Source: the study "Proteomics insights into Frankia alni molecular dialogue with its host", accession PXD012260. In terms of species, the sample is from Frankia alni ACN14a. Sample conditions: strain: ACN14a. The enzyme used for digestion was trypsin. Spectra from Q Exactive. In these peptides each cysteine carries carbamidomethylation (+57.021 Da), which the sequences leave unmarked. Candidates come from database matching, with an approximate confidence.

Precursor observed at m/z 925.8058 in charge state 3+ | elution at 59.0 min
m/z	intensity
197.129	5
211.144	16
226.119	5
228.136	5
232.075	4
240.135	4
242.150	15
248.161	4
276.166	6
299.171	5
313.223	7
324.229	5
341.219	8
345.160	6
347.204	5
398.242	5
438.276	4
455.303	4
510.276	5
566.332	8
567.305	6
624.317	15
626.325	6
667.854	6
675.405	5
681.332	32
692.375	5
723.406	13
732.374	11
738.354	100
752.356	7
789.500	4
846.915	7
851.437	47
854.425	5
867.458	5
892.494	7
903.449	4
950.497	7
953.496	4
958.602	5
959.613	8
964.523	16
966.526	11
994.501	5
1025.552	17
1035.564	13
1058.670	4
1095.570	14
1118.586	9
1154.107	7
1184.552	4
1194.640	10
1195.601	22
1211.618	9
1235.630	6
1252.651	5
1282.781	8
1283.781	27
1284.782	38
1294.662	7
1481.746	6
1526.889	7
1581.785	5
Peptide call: VAAVGPEVSGVEVGTEVCALLGGGGYATR (confidence 99%)
Mods: only the fixed ones; Matched intensity: 55%; Bond coverage: 18 of 28; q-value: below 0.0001; From protein: Quinone oxidoreductase (FRAAL6600, Q0RBG3); Position in protein: 51-79; Taxon: Frankia alni; Stretches of unproven order: V1-A3, P6-V8, S9-G10, G14-E16, G24-Y26, T28-R29
Peak assignments:
* 738.354 = y8
* 851.437 = y9
* 681.332 = y7
* 1195.601 = y12
* 964.523 = y10
* 624.317 = y6
* 242.150 = b3
* 1095.570 = b12
* 723.406 = b8
* 1035.564 = y11
* 966.526 = b11
* 1194.640 = b13
* 341.219 = b4
* 313.223 = a4
* 1294.662 = y13
* 1481.746 = b16
* 345.160 = internal-CAL
* 276.166 = y2
* 1581.785 = y16
* 299.171 = internal-AAVG
* 867.458 = b10
* 398.242 = b5
* 347.204 = y3
* 228.136 = internal-AVG
* 232.075 = internal-CA